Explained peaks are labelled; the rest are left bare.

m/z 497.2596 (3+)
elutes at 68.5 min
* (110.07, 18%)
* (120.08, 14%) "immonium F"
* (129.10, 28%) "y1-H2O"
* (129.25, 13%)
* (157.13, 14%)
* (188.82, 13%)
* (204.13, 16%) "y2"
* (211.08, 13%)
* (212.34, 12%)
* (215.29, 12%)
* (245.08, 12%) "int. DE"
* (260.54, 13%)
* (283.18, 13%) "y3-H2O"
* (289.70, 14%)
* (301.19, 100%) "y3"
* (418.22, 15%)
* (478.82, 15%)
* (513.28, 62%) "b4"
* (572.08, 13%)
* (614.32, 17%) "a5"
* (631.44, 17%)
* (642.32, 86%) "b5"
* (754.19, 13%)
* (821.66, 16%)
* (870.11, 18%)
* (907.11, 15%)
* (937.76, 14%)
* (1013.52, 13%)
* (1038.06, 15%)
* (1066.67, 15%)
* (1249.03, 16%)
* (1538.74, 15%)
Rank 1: RLQDEIDATFPGK - 0.90
Mods: none | Formula: C65H104N18O22 | Theoretical neutral mass: 1488.7573 Da | Explained intensity: 51% | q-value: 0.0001 | From protein: Cytochrome P450 3A (LOC115579252, A0A671TVE8) | Taxon: Sparus aurata | Residues the ladder does not order: R1-D4, I6-F10, G12-K13

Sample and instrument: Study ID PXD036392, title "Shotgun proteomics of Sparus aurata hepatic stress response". This sample is of Sparus aurata origin. The sample: material: liver; trial: net handling; time: 45 days. Digest: trypsin. Instrument of acquisition: Q Exactive.